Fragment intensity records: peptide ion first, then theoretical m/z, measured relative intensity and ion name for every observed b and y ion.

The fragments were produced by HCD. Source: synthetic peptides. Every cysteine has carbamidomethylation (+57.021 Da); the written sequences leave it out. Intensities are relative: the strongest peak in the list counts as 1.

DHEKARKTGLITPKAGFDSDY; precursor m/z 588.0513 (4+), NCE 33
```text
  182.081|1.000 (y1)
  253.093|0.320 (b2)
  297.108|0.150 (y2)
  382.136|0.100 (b3)
  417.239|0.020 (b11³⁺)
  433.236|0.020 (b7²⁺)
  450.921|0.040 (b12³⁺)
  483.759|0.010 (b8²⁺)
  549.649|0.010 (b15³⁺)
  568.657|0.020 (b16³⁺)
  568.812|0.080 (b10²⁺)
  617.679|0.050 (b17³⁺)
  625.354|0.090 (b11²⁺)
  656.022|0.090 (b18³⁺)
  656.690|0.060 (y18³⁺)
  675.878|0.130 (b12²⁺)
  685.032|0.090 (b19³⁺)
  723.375|0.190 (b20³⁺)
  788.452|0.020 (b14²⁺)
  823.970|0.020 (b15²⁺)
  999.442|0.010 (y9)
```

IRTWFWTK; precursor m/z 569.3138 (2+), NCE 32
```text
  147.113|0.629 (y1)
  248.160|0.778 (y2)
  270.192|0.074 (b2)
  434.240|0.222 (y3)
  445.737|0.074 (b6²⁺)
  496.261|0.074 (b7²⁺)
  557.319|0.148 (b4)
  581.308|0.074 (y4)
  704.388|1.000 (b5)
  868.435|0.111 (y6)
  890.467|0.741 (b6)
  991.515|0.333 (b7)
```

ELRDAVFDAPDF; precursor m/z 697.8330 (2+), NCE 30
```text
  166.086|0.060 (y1)
  281.113|0.120 (y2)
  378.166|1.000 (y3)
  399.235|0.020 (b3)
  449.203|0.100 (y4)
  473.735|0.060 (b8²⁺)
  514.262|0.020 (b4)
  585.299|0.060 (b5)
  684.367|0.200 (b6)
  831.436|0.110 (b7)
  946.463|0.730 (b8)
  1017.500|0.800 (b9)
  1229.580|0.060 (b11)
```

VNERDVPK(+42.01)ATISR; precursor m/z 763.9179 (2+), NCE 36
```text
  175.119|0.310 (y1)
  214.119|0.090 (b2)
  262.151|0.070 (y2)
  490.762|0.080 (b8²⁺)
  547.320|0.070 (y5)
  592.841|0.390 (y10²⁺)
  614.289|0.390 (b5)
  657.362|0.060 (y11²⁺)
  713.358|0.330 (b6)
  814.478|1.000 (y7)
  913.547|0.320 (y8)
  980.516|0.090 (b8)
  1028.573|0.230 (y9)
  1152.601|0.110 (b10)
  1352.717|0.070 (b12)
```

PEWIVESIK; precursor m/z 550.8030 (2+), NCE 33
```text
  147.113|0.220 (y1)
  227.103|1.000 (b2)
  260.197|0.080 (y2)
  347.229|0.260 (y3)
  413.182|0.330 (b3)
  437.755|0.010 (y7²⁺)
  476.271|0.240 (y4)
  526.266|0.110 (b4)
  575.340|0.440 (y5)
  625.334|0.050 (b5)
  688.424|0.350 (y6)
  754.377|0.030 (b6)
  841.409|0.020 (b7)
  874.503|0.800 (y7)
  1003.546|0.340 (y8)
```

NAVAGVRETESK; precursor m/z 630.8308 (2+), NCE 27
```text
  147.113|0.150 (y1)
  186.087|0.500 (b2)
  234.145|0.820 (y2)
  285.156|0.650 (b3)
  356.193|0.130 (b4)
  363.187|0.050 (y3)
  413.214|0.030 (b5)
  453.238|0.020 (y8²⁺)
  464.235|0.140 (y4)
  488.757|0.150 (y9²⁺)
  514.262|0.020 (b10²⁺)
  538.291|0.530 (y10²⁺)
  573.809|0.220 (y11²⁺)
  593.278|0.040 (y5)
  668.384|0.030 (b7)
  749.379|0.090 (y6)
  797.426|0.110 (b8)
  848.447|0.060 (y7)
  898.474|0.080 (b9)
  905.469|0.460 (y8)
  976.506|1.000 (y9)
  1027.517|0.790 (b10)
  1075.574|0.330 (y10)
  1114.549|0.190 (b11)
```

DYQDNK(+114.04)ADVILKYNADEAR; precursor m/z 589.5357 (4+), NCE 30
```text
  175.119|0.090 (y1)
  246.156|0.190 (y2)
  279.098|0.230 (b2)
  375.199|0.190 (y3)
  407.156|0.110 (b3)
  439.686|0.050 (b6²⁺)
  475.204|0.040 (b7²⁺)
  483.736|0.510 (y8²⁺)
  490.226|0.170 (y4)
  522.183|0.040 (b4)
  540.278|0.780 (y9²⁺)
  561.263|0.220 (y5)
  573.972|0.050 (y14³⁺)
  596.820|0.800 (y10²⁺)
  636.226|0.120 (b5)
  646.354|0.480 (y11²⁺)
  650.329|0.170 (y16³⁺)
  675.306|0.370 (y6)
  693.015|0.140 (y17³⁺)
  703.867|0.980 (y12²⁺)
  739.386|0.580 (y13²⁺)
  838.369|1.000 (y7)
  878.364|0.100 (b6)
  917.476|0.050 (y15²⁺)
  966.464|0.400 (y8)
  1064.428|0.130 (b8)
  1079.548|0.170 (y9)
```

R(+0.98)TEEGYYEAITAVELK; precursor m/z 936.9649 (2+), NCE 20
```text
  147.113|0.110 (y1)
  259.140|0.300 (b2)
  260.197|0.220 (y2)
  388.183|0.190 (b3)
  389.239|0.810 (y3)
  488.308|0.350 (y4)
  517.225|0.320 (b4)
  559.345|0.320 (y5)
  574.247|0.090 (b5)
  660.393|0.880 (y6)
  737.310|0.210 (b6)
  742.849|0.030 (b13²⁺)
  743.377|0.070 (y13²⁺)
  773.477|0.330 (y7)
  807.370|0.040 (b14²⁺)
  807.898|0.210 (y14²⁺)
  844.514|0.500 (y8)
  858.422|0.160 (y15²⁺)
  863.912|0.020 (b15²⁺)
  900.373|0.110 (b7)
  973.556|0.640 (y9)
  1029.416|0.090 (b8)
  1100.453|0.080 (b9)
  1136.620|1.000 (y10)
  1213.537|0.180 (b10)
  1299.683|0.270 (y11)
  1314.585|0.050 (b11)
  1356.705|0.560 (y12)
  1385.622|0.040 (b12)
  1484.690|0.100 (b13)
  1485.747|0.280 (y13)
  1613.733|0.030 (b14)
  1614.790|0.190 (y14)
  1715.837|0.030 (y15)
  1726.817|0.020 (b15)
```

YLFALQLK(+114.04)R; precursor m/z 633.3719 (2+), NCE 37
```text
  175.119|0.200 (y1)
  277.155|0.420 (b2)
  329.703|0.010 (y4²⁺)
  386.245|0.030 (y5²⁺)
  417.257|0.110 (y2)
  424.223|0.100 (b3)
  495.260|0.050 (b4)
  530.341|0.260 (y3)
  658.399|0.470 (y4)
  771.484|0.560 (y5)
  842.521|0.670 (y6)
  989.589|1.000 (y7)
  1102.673|0.090 (y8)
```

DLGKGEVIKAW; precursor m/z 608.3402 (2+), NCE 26
```text
  205.097|0.240 (y1)
  229.118|0.120 (b2)
  276.134|0.580 (y2)
  286.140|0.070 (b3)
  404.229|0.330 (y3)
  414.235|0.080 (b4)
  465.774|0.130 (y8²⁺)
  470.777|0.090 (b9²⁺)
  471.256|0.070 (b5)
  494.285|0.500 (y9²⁺)
  506.295|1.000 (b10²⁺)
  517.313|0.110 (y4)
  550.827|0.390 (y10²⁺)
  616.382|0.070 (y5)
  699.367|0.210 (b7)
  745.424|0.040 (y6)
  802.446|0.320 (y7)
  812.451|0.450 (b8)
  930.541|0.020 (y8)
  940.546|0.240 (b9)
  987.562|0.100 (y9)
  1011.583|0.080 (b10)
```